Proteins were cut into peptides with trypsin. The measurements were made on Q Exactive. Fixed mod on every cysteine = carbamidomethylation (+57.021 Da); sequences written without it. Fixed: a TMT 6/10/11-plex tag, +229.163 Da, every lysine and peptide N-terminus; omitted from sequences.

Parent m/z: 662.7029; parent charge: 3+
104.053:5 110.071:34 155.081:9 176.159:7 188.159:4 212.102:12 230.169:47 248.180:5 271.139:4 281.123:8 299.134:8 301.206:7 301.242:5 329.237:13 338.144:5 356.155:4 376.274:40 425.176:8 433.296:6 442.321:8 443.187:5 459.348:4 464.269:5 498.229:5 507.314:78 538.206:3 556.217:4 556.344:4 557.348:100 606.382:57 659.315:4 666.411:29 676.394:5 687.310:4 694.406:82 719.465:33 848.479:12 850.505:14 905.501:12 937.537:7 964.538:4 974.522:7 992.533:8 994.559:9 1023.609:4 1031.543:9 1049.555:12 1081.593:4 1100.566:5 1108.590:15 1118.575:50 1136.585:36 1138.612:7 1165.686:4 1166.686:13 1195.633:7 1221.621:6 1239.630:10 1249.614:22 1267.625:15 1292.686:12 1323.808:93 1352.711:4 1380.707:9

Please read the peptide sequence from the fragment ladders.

A precursor at m/z 662.7029 with charge 3+ means a neutral mass of 1985.087 Da.

y ions read from the C-terminal end; the starting point is water plus a proton (19.018):
y1 376.274: +357.256 = K(+229.16)
y2 507.314: +131.040 = M
y3 606.382: +99.068 = V
y4 719.465: +113.083 = L/I
y5 850.505: +131.040 = M
y6 937.537: +87.032 = S
y7 994.559: +57.022 = G
y8 1081.593: +87.034 = S
y9 1138.612: +57.019 = G
y10 1195.633: +57.021 = G
y11 1292.686: +97.053 = P
How far from the last y ion to MH+? 693.41 = an unread stretch

b ladder, starting at 1.007 for a proton, read from the N-terminus:
b1 329.237: +328.230 = V with the terminal +229.16
b2 442.321: +113.084 = L/I
b3 557.348: +115.027 = D
b4 694.406: +137.058 = H
b6 848.479: +154.073 = possibly G + P (order not shown)
b7 905.501: +57.022 = G
b8 992.533: +87.032 = S
b9 1049.555: +57.022 = G
b10 1136.585: +87.030 = S
b11 1267.625: +131.040 = M
b12 1380.707: +113.082 = L/I
Mass difference, last b ion to MH+ minus H2O: 587.38 = an unread stretch

VLDHPGGSGSMLVMK, calculated mass 1985.084 Da, is the peptide that was matched. The masses do not tell L from I, so that choice is not read from the ladders.

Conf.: confident, 99%
Peak labels: {"b3": 557.348, "b4": 694.406, "y2": 507.314, "y3": 606.382, "b10-H2O": 1118.575, "tag ion": 230.169, "y1": 376.274, "b10": 1136.585, "imm H": 110.071, "y4": 719.465, "a4": 666.411, "b11-H2O": 1249.614, "a10": 1108.590, "b11": 1267.625, "y5": 850.505, "b1": 329.237, "b9": 1049.555, "b7": 905.501, "y11": 1292.686, "int(PGG)": 212.102, "b6": 848.479, "a11": 1239.630, "int(PG)": 155.081, "y7": 994.559, "b12": 1380.707, "b9-H2O": 1031.543, "b2": 442.321, "int(PGGS)": 299.134, "b8": 992.533, "y6": 937.537, "y10": 1195.633, "b8-H2O": 974.522, "y9": 1138.612, "a1": 301.242, "int(PGGSGS)": 443.187, "b4-H2O": 676.394, "imm M": 104.053, "y8": 1081.593, "a12": 1352.711, "a8": 964.538, "int(PGGSG)": 356.155}